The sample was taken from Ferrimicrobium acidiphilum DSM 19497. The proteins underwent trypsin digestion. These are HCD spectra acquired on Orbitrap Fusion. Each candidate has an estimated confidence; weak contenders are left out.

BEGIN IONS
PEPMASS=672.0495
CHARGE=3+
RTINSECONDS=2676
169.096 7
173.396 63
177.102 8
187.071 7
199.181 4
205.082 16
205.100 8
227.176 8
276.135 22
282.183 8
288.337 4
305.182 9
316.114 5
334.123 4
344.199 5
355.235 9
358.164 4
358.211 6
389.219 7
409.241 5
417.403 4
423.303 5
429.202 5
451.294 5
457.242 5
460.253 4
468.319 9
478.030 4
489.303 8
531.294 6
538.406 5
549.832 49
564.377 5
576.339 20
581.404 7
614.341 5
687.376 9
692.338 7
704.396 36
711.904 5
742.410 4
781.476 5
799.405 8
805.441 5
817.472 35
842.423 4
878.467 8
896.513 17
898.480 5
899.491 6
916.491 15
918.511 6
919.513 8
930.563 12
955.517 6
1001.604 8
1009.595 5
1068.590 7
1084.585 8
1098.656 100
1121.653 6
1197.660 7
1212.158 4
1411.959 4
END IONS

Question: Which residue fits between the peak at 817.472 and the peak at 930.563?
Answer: The match is leucine or isoleucine (L/I): gap 113.091, residue mass 113.084.

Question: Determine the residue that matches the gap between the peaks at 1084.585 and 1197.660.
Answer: The residue matching the gap of 113.075 is leucine or isoleucine (L/I), residue mass 113.084.

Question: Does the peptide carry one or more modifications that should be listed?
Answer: None to report.

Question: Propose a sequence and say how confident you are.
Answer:
  GFALAATQGVPAILQSAISAK (near certain)

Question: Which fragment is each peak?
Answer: {"PA internal": 169.096, "a2": 177.102, "IL-CO internal": 199.181, "b2": 205.100, "IL internal": 227.176, "b3": 276.135, "PAI internal": 282.183, "y3": 305.182, "ILQ internal": 355.235, "b4": 389.219, "y8++": 409.241, "b5": 460.253, "y5": 489.303, "b6": 531.294, "y11++": 549.832, "y6": 576.339, "y7-NH3": 687.376, "y7": 704.396, "b9-H2O": 799.405, "y8": 817.472, "y19-H2O++": 896.513, "b10-H2O": 898.480, "b10-H2O M+1": 899.491, "b10": 916.491, "y9": 930.563, "y10": 1001.604, "b12": 1084.585, "y11": 1098.656, "b13": 1197.660}

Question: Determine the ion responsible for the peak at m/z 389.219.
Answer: m/z 389.219 = b4; the first 4 residues (GFAL), charge 1+.

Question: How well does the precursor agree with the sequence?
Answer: The calculated value is m/z 672.0492, and the resulting error is +0.4 ppm.

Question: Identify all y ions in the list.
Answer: y3, y5, y6, y7, y8, y9, y10 and y11.

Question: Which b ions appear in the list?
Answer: b2, b3, b4, b5, b6, b10, b12 and b13.